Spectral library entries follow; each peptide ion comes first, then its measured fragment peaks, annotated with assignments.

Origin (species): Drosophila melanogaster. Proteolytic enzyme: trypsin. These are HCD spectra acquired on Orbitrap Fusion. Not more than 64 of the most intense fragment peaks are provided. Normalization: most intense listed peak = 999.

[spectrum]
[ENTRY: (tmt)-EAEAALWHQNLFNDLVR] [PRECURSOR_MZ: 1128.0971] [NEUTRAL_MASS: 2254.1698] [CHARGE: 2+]
  mz 110.071 intensity 258 "immonium H"
  mz 158.092 intensity 61 "y1-NH3"
  mz 159.091 intensity 100 "immonium W"
  mz 173.149 intensity 57
  mz 175.119 intensity 556 "y1"
  mz 188.159 intensity 61
  mz 227.955 intensity 68
  mz 227.965 intensity 104
  mz 230.170 intensity 536 "cleaved tag"
  mz 266.125 intensity 68 "HQ internal"
  mz 274.187 intensity 67 "y2"
  mz 324.145 intensity 86 "WH internal"
  mz 331.217 intensity 293 "a1"
  mz 343.160 intensity 63 "NDL internal"
  mz 359.212 intensity 386 "b1"
  mz 377.145 intensity 63 "FND internal"
  mz 380.168 intensity 62 "HQN internal"
  mz 387.271 intensity 536 "y3"
  mz 402.253 intensity 127 "a2"
  mz 430.250 intensity 246 "b2"
  mz 502.298 intensity 100 "y4"
  mz 531.297 intensity 183 "a3"
  mz 559.292 intensity 649 "b3"
  mz 602.335 intensity 92 "a4"
  mz 616.340 intensity 60 "y5"
  mz 630.329 intensity 475 "b4"
  mz 633.328 intensity 69 "b9(2+)"
  mz 633.829 intensity 126
  mz 673.373 intensity 122 "a5"
  mz 690.348 intensity 72 "b10(2+)"
  mz 690.847 intensity 123
  mz 701.366 intensity 999 "b5"
  mz 747.392 intensity 82
  mz 763.411 intensity 130 "y6"
  mz 786.456 intensity 96 "a6"
  mz 814.451 intensity 718 "b6"
  mz 869.389 intensity 85
  mz 876.491 intensity 98 "y7"
  mz 935.459 intensity 115
  mz 972.534 intensity 102 "y8-H2O"
  mz 990.535 intensity 130 "y8"
  mz 991.540 intensity 143 "y8 iso1"
  mz 1000.530 intensity 210 "b7"
  mz 1101.569 intensity 66 "y9-NH3"
  mz 1109.592 intensity 66 "a8"
  mz 1118.595 intensity 204 "y9"
  mz 1119.593 intensity 260 "y9 iso1"
  mz 1137.589 intensity 69 "b8"
  mz 1255.651 intensity 243 "y10"
  mz 1256.654 intensity 390
  mz 1441.733 intensity 202 "y11"
  mz 1442.734 intensity 365
  mz 1554.819 intensity 81 "y12"
  mz 1555.822 intensity 218
  mz 1626.856 intensity 219
  mz 1696.888 intensity 65 "y14"
  mz 1697.889 intensity 229
  mz 1826.934 intensity 98
  mz 1897.980 intensity 213
  mz 2027.012 intensity 72
  mz 2081.028 intensity 63
  mz 2084.040 intensity 70
  mz 2098.052 intensity 219
  mz 2101.059 intensity 157
Confidence in the match: very high, 99%

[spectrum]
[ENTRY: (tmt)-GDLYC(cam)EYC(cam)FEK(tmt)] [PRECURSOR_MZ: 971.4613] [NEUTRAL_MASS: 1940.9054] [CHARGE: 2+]
  mz 136.076 intensity 185 "immonium Y"
  mz 143.118 intensity 260
  mz 169.194 intensity 81
  mz 201.123 intensity 89
  mz 207.858 intensity 71
  mz 227.962 intensity 653
  mz 230.169 intensity 975 "cleaved tag"
  mz 230.178 intensity 146
  mz 240.223 intensity 78
  mz 290.080 intensity 114 "C(cam)E internal"
  mz 328.484 intensity 84
  mz 330.235 intensity 90
  mz 376.277 intensity 417 "y1"
  mz 402.219 intensity 999 "b2"
  mz 405.329 intensity 75
  mz 453.143 intensity 105 "YC(cam)E internal"
  mz 487.311 intensity 120 "a3"
  mz 505.318 intensity 178 "y2"
  mz 515.305 intensity 321 "b3"
  mz 598.489 intensity 78
  mz 650.371 intensity 250 "a4"
  mz 652.388 intensity 238 "y3"
  mz 678.365 intensity 384 "b4"
  mz 680.418 intensity 79
  mz 691.725 intensity 74
  mz 745.392 intensity 175
  mz 771.017 intensity 84
  mz 810.407 intensity 156 "a5"
  mz 812.421 intensity 371 "y4"
  mz 838.399 intensity 134 "b5"
  mz 926.457 intensity 76
  mz 939.446 intensity 191 "a6"
  mz 967.438 intensity 511 "b6"
  mz 975.482 intensity 287 "y5"
  mz 1073.608 intensity 80
  mz 1086.519 intensity 93 "y6-H2O"
  mz 1104.530 intensity 153 "y6"
  mz 1130.502 intensity 142 "b7"
  mz 1171.383 intensity 79
  mz 1228.887 intensity 98
  mz 1262.538 intensity 126 "a8"
  mz 1264.556 intensity 193 "y7"
  mz 1290.535 intensity 208 "b8"
  mz 1451.452 intensity 89
  mz 1491.385 intensity 124
  mz 1498.738 intensity 92
  mz 1540.703 intensity 112 "y9"
  mz 1566.644 intensity 108 "b10"
  mz 1718.298 intensity 83
  mz 1782.796 intensity 89
  mz 1783.791 intensity 333
  mz 1787.790 intensity 244
  mz 1826.088 intensity 79
Confidence in the match: very high, 99%

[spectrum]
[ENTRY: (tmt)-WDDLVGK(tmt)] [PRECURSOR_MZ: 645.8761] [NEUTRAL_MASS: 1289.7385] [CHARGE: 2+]
  mz 110.071 intensity 35
  mz 146.060 intensity 19
  mz 159.091 intensity 113 "immonium W"
  mz 159.133 intensity 29
  mz 173.149 intensity 72
  mz 175.119 intensity 28
  mz 175.156 intensity 22
  mz 176.159 intensity 74
  mz 176.165 intensity 17
  mz 183.149 intensity 15
  mz 186.153 intensity 69
  mz 188.159 intensity 113
  mz 188.166 intensity 21
  mz 227.956 intensity 24
  mz 227.966 intensity 21
  mz 229.166 intensity 16
  mz 230.169 intensity 999 "cleaved tag"
  mz 241.096 intensity 18
  mz 275.171 intensity 31
  mz 344.144 intensity 31 "DDL internal"
  mz 373.149 intensity 18
  mz 376.275 intensity 198 "y1"
  mz 388.254 intensity 104 "a1"
  mz 404.233 intensity 21
  mz 416.249 intensity 117 "b1"
  mz 417.139 intensity 26
  mz 433.296 intensity 501 "y2"
  mz 434.260 intensity 16
  mz 442.171 intensity 15
  mz 459.291 intensity 18
  mz 485.202 intensity 17
  mz 488.178 intensity 17
  mz 531.276 intensity 314 "b2"
  mz 532.365 intensity 235 "y3"
  mz 542.350 intensity 15
  mz 548.304 intensity 24
  mz 549.288 intensity 29
  mz 574.320 intensity 53
  mz 602.340 intensity 33
  mz 631.360 intensity 18
  mz 636.870 intensity 31 "precursor-H2O(2+)"
  mz 655.432 intensity 17
  mz 715.418 intensity 20
  mz 717.376 intensity 22
  mz 731.390 intensity 48 "a4"
  mz 745.400 intensity 19
  mz 746.403 intensity 26
  mz 759.386 intensity 443 "b4"
  mz 760.475 intensity 238 "y5"
  mz 817.443 intensity 25
  mz 828.503 intensity 17
  mz 830.458 intensity 75 "a5"
  mz 858.455 intensity 288 "b5"
  mz 875.503 intensity 200 "y6"
  mz 915.477 intensity 86 "b6"
  mz 933.486 intensity 74
  mz 974.491 intensity 22
  mz 1061.581 intensity 135
  mz 1114.608 intensity 31
  mz 1115.598 intensity 60
  mz 1118.598 intensity 46
  mz 1132.619 intensity 604
  mz 1135.627 intensity 223
  mz 1136.625 intensity 275
Confidence in the match: very high, 99%

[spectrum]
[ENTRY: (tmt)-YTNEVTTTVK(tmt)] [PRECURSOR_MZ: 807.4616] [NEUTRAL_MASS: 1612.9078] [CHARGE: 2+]
  mz 110.071 intensity 140
  mz 152.016 intensity 49
  mz 173.149 intensity 60
  mz 175.119 intensity 67
  mz 175.156 intensity 46
  mz 200.067 intensity 102
  mz 207.478 intensity 47
  mz 207.929 intensity 48
  mz 227.956 intensity 109
  mz 227.966 intensity 104
  mz 230.170 intensity 999 "cleaved tag"
  mz 259.556 intensity 46
  mz 287.098 intensity 165
  mz 329.651 intensity 47
  mz 343.254 intensity 46
  mz 358.228 intensity 70
  mz 365.238 intensity 175 "a1"
  mz 376.275 intensity 294 "y1"
  mz 393.234 intensity 173 "b1"
  mz 457.298 intensity 55
  mz 475.345 intensity 92 "y2"
  mz 494.280 intensity 127 "b2"
  mz 530.352 intensity 60
  mz 538.793 intensity 57
  mz 556.366 intensity 63
  mz 562.141 intensity 47
  mz 576.391 intensity 103 "y3"
  mz 588.355 intensity 100
  mz 607.885 intensity 65
  mz 677.440 intensity 117 "y4"
  mz 684.422 intensity 93
  mz 706.369 intensity 87
  mz 709.370 intensity 80 "a4"
  mz 737.364 intensity 308 "b4"
  mz 778.487 intensity 169 "y5"
  mz 798.457 intensity 68 "precursor-H2O(2+)"
  mz 836.435 intensity 219 "b5"
  mz 877.553 intensity 56 "y6"
  mz 937.478 intensity 83 "b6"
  mz 1038.535 intensity 76 "b7"
  mz 1086.706 intensity 62
  mz 1121.567 intensity 75 "b8-H2O"
  mz 1172.467 intensity 57
  mz 1197.744 intensity 55
  mz 1214.755 intensity 81
  mz 1220.631 intensity 61 "b9-H2O"
  mz 1221.688 intensity 107 "y9"
  mz 1384.752 intensity 83
  mz 1438.776 intensity 62
  mz 1441.784 intensity 51
  mz 1455.796 intensity 164
  mz 1456.794 intensity 174
  mz 1458.820 intensity 108
  mz 1459.790 intensity 76
Confidence in the match: very high, 99%

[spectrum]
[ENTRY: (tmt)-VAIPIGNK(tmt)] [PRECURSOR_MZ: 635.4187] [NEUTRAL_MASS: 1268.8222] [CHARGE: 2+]
  mz 110.071 intensity 175
  mz 111.820 intensity 24
  mz 111.858 intensity 24
  mz 114.442 intensity 28
  mz 120.081 intensity 38
  mz 136.076 intensity 58
  mz 160.138 intensity 26
  mz 172.683 intensity 29
  mz 173.149 intensity 56
  mz 176.159 intensity 58
  mz 188.159 intensity 63
  mz 227.103 intensity 29
  mz 227.962 intensity 111
  mz 230.170 intensity 811 "cleaved tag"
  mz 248.180 intensity 42
  mz 284.124 intensity 24
  mz 288.236 intensity 26
  mz 301.243 intensity 230 "a1"
  mz 315.259 intensity 147
  mz 328.255 intensity 29
  mz 329.238 intensity 345 "b1"
  mz 340.681 intensity 31
  mz 343.254 intensity 25
  mz 343.711 intensity 30
  mz 372.281 intensity 52 "a2"
  mz 376.275 intensity 217 "y1"
  mz 379.242 intensity 32 "y5(2+)"
  mz 382.208 intensity 42 "PIGN internal"
  mz 389.214 intensity 34
  mz 394.238 intensity 31
  mz 400.275 intensity 881 "b2"
  mz 429.264 intensity 33
  mz 459.779 intensity 34
  mz 463.307 intensity 54
  mz 470.760 intensity 31
  mz 473.289 intensity 40 "y2-NH3"
  mz 485.365 intensity 142 "a3"
  mz 487.810 intensity 53
  mz 489.298 intensity 32
  mz 490.320 intensity 85 "y2"
  mz 493.671 intensity 34
  mz 495.296 intensity 26
  mz 513.359 intensity 459 "b3"
  mz 522.295 intensity 78
  mz 547.340 intensity 288 "y3"
  mz 577.354 intensity 69
  mz 590.836 intensity 38
  mz 599.351 intensity 32
  mz 600.352 intensity 33
  mz 602.358 intensity 30
  mz 660.424 intensity 85 "y4"
  mz 739.465 intensity 34
  mz 757.475 intensity 999 "y5"
  mz 870.559 intensity 76 "y6"
  mz 941.599 intensity 87 "y7"
  mz 1040.667 intensity 34
  mz 1111.705 intensity 72
  mz 1112.602 intensity 35
  mz 1112.704 intensity 92
  mz 1115.711 intensity 50
  mz 1280.901 intensity 27
Confidence in the match: very high, 99%